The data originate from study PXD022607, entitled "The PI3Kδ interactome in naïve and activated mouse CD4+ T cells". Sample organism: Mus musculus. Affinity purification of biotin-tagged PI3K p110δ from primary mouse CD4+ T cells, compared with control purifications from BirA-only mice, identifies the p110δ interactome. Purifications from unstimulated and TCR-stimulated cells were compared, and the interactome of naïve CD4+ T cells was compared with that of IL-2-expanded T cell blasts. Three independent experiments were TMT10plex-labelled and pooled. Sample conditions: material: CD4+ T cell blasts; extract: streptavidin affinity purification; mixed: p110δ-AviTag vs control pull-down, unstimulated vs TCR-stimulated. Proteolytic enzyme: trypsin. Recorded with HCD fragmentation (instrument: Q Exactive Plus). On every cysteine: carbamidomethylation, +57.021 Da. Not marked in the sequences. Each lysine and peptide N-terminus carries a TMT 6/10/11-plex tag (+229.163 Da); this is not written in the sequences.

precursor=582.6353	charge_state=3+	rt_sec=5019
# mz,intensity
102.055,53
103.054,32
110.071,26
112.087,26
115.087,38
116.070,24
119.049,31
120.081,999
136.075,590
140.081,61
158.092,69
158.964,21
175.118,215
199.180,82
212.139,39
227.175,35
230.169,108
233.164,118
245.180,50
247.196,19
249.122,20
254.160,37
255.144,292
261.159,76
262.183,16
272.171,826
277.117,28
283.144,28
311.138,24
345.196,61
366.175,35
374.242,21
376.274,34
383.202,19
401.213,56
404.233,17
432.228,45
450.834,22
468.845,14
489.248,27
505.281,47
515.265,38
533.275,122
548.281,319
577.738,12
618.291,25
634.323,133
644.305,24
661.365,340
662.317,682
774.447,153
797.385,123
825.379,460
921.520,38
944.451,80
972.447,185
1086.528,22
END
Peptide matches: {"DSTEYFIIFEPR": "99%"}
Modified residues: only the fixed ones | Formula: C79[13C]4H121N16[15N]O24 | Theoretical neutral mass: 1744.8875 Da | Matched intensity: 92% | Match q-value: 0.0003 | Source protein: Structural maintenance of chromosomes flexible hinge domain-containing protein 1 (Smchd1, Q6P5D8) | Protein positions: 1586-1597 | Order not shown by the fragments: none
Ions assigned: 120.081 (immonium F), 272.171 (y2+), 662.317 (b4+), 136.075 (immonium Y), 825.379 (b5+), 661.365 (y5+), 548.281 (y4+), 255.144 (y2-NH3+), 175.118 (y1+), 972.447 (b6+), 774.447 (y6+), 634.323 (a4+), 797.385 (a5+), 533.275 (b3+), 233.164 (FI-CO internal), 230.169 (intact tag), 199.180 (II-CO internal), 944.451 (a6+), 261.159 (FI internal), 158.092 (y1-NH3+), 345.196 (b1+), 401.213 (y3+), 102.055 (immonium E), 505.281 (a3+), 432.228 (b2+), 921.520 (y7+), 515.265 (b3-H2O+), 254.160 (y2-H2O+), 227.175 (II internal), 283.144 (YF-CO internal), 277.117 (FE internal), 112.087 (immonium R-NH3), 311.138 (YF internal), 644.305 (b4-H2O+), 374.242 (FII internal), 249.122 (FE-CO internal), 383.202 (y3-H2O+), 404.233 (a2+)